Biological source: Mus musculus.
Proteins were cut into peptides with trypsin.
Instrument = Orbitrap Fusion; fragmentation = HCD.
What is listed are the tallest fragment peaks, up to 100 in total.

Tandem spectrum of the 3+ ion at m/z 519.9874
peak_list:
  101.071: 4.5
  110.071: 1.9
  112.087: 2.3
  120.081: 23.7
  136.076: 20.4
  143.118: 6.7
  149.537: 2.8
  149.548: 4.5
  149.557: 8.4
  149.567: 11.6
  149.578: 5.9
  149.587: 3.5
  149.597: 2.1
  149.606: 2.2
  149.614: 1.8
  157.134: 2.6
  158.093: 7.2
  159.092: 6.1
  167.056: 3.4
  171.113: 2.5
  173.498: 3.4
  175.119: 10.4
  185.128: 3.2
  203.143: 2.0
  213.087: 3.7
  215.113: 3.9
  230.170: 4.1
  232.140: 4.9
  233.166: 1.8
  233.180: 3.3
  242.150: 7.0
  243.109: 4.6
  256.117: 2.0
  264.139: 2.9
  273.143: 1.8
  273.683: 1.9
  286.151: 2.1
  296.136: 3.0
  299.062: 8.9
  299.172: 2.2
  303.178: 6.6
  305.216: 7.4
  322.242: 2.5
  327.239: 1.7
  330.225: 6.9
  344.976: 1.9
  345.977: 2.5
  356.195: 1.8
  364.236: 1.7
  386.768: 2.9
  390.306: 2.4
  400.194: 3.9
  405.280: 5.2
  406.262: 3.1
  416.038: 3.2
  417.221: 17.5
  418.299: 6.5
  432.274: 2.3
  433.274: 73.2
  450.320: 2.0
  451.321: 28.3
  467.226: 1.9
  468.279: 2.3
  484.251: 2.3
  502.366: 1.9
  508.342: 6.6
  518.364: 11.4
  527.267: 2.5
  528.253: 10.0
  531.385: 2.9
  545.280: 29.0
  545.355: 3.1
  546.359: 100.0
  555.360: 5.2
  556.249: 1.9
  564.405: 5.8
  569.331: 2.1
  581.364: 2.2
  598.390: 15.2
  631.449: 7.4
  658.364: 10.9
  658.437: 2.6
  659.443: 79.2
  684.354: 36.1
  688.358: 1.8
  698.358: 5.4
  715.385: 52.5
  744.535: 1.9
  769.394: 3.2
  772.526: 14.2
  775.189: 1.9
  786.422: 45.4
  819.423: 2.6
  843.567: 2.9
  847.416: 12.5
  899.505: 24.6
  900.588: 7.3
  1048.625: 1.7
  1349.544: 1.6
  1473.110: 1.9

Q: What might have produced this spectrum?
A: (tmtpro)-QLLLAGLQNAGR
ID confidence: almost certain

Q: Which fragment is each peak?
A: 101.071 [Q immonium], 112.087 [R-NH3 immonium], 143.118 [int GL-CO], 157.134 [int LA-CO], 158.093 [y1-NH3+], 171.113 [int GL], 175.119 [y1+], 185.128 [int LA], 215.113 [y2-NH3+], 232.140 [y2+], 242.150 [int LQ], 243.109 [int QN], 273.143 [y5++], 286.151 [y3-NH3+], 299.172 [int GLQ], 303.178 [y3+], 305.216 [intact tag], 356.195 [int LQN], 400.194 [y4-NH3+], 405.280 [a1+], 417.221 [y4+], 433.274 [b1+], 518.364 [a2+], 528.253 [y5-NH3+], 545.280 [y5+], 546.359 [b2+], 631.449 [a3+], 658.364 [y6+], 659.443 [b3+], 698.358 [y7-NH3+], 715.385 [y7+], 744.535 [a4+], 769.394 [y8-NH3+], 772.526 [b4+], 786.422 [y8+], 843.567 [b5+], 899.505 [y9+], 900.588 [b6+]

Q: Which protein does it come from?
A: Gag-Pol polyprotein (gag-pro-pol, G4V4Z1), residues 333 to 344; number of other genes with the same peptide: 13.

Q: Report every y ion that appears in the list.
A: y1, y2, y3, y4, y5, y6, y7, y8 and y9.

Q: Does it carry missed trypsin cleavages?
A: Zero missed sites.